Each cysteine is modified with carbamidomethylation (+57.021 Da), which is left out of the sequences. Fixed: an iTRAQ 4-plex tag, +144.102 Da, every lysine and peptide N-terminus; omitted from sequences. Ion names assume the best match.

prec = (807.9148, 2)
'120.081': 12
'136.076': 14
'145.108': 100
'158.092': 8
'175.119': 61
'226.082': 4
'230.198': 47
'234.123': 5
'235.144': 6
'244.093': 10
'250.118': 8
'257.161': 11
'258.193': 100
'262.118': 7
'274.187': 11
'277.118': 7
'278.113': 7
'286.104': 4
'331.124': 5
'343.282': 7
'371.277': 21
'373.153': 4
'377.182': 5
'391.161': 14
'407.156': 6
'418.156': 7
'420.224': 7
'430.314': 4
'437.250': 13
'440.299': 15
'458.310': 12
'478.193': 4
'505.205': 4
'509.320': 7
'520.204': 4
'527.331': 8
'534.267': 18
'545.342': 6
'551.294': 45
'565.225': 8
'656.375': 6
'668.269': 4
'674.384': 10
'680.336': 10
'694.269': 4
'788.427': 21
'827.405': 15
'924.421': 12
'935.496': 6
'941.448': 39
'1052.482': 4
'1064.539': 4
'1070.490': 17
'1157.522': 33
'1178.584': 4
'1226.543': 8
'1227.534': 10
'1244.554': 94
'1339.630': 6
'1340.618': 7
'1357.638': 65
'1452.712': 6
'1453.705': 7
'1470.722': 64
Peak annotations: Imm-F = 120.081; Imm-Y = 136.076; tag ion = 145.108; y1-NH3+ = 158.092; y1+ = 175.119; internal EN-H2O = 226.082; a1+ = 230.198; internal NF-CO = 234.123; internal EN = 244.093; internal NY-CO = 250.118; y2-NH3+ = 257.161; b1+ = 258.193; internal NF = 262.118; y2+ = 274.187; internal FE = 277.118; internal NY = 278.113; internal SEN = 331.124; a2+ = 343.282; b2+ = 371.277; internal ENF-H2O = 373.153; internal NYV = 377.182; internal ENF = 391.161; internal ENY = 407.156; internal SSEN = 418.156; y3-NH3+ = 420.224; a3+ = 430.314; y3+ = 437.250; b3-H2O+ = 440.299; b3+ = 458.310; internal SENF = 478.193; internal NFEN = 505.205; internal ENFE = 520.204; b4-H2O+ = 527.331; y4-NH3+ = 534.267; b4+ = 545.342; y4+ = 551.294; b5-H2O+ = 656.375; b5+ = 674.384; y5+ = 680.336; b6+ = 788.427; y6+ = 827.405; y7-NH3+ = 924.421; b7+ = 935.496; y7+ = 941.448; y8-H2O+ = 1052.482; b8+ = 1064.539; y8+ = 1070.490; y9+ = 1157.522; b9+ = 1178.584; y10-H2O+ = 1226.543; y10-NH3+ = 1227.534; y10+ = 1244.554; y11-H2O+ = 1339.630; y11-NH3+ = 1340.618; y11+ = 1357.638
Assignment: LISSENFENYVR
How sure: 99%
Chemical formula: C69[13C]3H111N18[15N]O23
Monoisotopic mass: 1613.8171 Da
Precursor mass error: -1.3 ppm
Bond coverage: 11 of 11
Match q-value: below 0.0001
Precursor neutral mass: 1613.815 Da

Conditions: Origin (species): Mus musculus. Experimental condition: material: sperm; itraq mix: Cmtm4 knockout and wild type. enzyme=trypsin. Spectra from Q Exactive.